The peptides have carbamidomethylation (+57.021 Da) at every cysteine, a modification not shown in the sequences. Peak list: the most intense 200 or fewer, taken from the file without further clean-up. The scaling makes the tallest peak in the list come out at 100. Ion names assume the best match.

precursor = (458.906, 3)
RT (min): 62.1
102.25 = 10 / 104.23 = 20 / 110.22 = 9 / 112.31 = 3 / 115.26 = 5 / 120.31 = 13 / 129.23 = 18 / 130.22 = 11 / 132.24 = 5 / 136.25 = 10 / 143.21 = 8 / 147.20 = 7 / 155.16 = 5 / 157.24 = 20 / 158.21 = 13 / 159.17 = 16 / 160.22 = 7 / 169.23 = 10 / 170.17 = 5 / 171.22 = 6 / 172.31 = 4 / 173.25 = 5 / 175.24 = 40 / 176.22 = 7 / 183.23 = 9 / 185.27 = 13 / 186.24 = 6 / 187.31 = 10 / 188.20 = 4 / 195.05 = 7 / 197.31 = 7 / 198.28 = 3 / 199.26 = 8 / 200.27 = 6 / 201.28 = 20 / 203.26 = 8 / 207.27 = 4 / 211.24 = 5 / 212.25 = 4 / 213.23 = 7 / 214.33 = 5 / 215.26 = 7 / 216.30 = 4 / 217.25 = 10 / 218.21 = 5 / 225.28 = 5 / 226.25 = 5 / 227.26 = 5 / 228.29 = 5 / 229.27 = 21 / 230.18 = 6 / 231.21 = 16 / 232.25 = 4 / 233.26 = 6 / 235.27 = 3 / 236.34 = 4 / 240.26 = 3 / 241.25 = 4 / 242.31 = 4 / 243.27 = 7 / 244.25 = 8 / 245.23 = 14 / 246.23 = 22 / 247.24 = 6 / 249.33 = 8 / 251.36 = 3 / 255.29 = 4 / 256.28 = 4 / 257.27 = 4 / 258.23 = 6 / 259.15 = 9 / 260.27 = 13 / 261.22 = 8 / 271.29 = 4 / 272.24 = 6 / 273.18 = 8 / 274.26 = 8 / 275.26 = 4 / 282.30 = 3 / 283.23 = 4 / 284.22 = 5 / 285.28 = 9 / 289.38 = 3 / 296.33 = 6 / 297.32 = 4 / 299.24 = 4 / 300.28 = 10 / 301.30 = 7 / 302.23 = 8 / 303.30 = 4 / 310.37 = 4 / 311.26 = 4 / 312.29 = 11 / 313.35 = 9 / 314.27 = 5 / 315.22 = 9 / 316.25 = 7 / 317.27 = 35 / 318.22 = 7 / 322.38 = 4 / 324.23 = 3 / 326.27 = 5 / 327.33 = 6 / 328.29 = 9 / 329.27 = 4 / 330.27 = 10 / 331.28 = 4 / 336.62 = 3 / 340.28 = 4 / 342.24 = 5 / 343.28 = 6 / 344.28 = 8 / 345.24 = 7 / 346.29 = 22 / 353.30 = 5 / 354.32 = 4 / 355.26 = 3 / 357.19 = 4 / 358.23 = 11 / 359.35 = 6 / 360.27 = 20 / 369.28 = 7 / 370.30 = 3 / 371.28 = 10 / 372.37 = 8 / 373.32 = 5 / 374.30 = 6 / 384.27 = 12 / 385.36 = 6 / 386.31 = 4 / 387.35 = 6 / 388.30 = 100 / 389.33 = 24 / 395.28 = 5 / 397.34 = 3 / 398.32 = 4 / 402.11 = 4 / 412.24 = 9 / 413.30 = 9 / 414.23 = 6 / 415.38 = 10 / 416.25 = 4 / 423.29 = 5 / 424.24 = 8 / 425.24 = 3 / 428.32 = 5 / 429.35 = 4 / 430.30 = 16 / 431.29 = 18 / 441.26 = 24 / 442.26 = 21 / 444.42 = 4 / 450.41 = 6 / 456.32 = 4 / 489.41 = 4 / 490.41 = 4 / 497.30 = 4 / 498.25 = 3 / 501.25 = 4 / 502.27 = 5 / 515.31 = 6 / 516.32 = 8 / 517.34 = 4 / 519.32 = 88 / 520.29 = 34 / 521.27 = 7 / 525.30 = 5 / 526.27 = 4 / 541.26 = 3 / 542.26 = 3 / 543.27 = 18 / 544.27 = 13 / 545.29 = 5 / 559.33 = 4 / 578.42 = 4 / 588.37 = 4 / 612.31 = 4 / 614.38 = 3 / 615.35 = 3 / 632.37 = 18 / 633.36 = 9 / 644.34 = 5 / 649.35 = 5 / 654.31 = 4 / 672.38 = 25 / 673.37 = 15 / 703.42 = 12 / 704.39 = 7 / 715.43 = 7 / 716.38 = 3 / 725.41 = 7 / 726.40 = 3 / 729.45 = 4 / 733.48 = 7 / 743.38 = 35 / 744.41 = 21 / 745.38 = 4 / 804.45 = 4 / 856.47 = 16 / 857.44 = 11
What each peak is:
y(1)+	175.24
y(2)+	246.23
y(3)+	317.27
y(3)++	159.17
y(4)+	388.30
y(5)+	519.32
y(6)+	632.37
y(7)+	703.42
b(3)+	315.22
b(4)+	430.30
b(5)+	543.27
b(6)+	672.38
b(7)+	743.38
b(8)+	856.47
y(4)-NH3+	371.28
b(4)-H2O+	412.24
imm M	104.23
y(4)+ isotope	389.33
y(5)+ isotope	520.29
y(6)+ isotope	633.36
y(7)+ isotope	704.39
b(7)+ isotope	744.41
Suggested sequence: KADDIEALMAAAR
Confidence: firm
PTMs: none | Formula: C57H99N17O20S | Matched intensity: 33% | Backbone bonds with an ion: 10 of 12 | Measured neutral mass: 1373.696 Da | Order taken from the database: K1-D3

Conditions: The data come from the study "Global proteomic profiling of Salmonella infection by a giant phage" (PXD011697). Cells pelleted, boiled in SDS buffer, separated on 12% SDS-PAGE, each lane cut into six slices, reduced (TCEP), alkylated (iodoacetamide), trypsin digested in gel; HPLC-ESI-MS/MS on Orbitrap Fusion Lumos. Experimental condition: organism: Salmonella enterica serovar Typhimurium; material: cells; medium: M9CA medium with glucose. Protein cleavage by trypsin. What were the spectra measured on? Orbitrap Fusion Lumos. Low-resolution MS/MS; allow 0.5 m/z on fragment masses.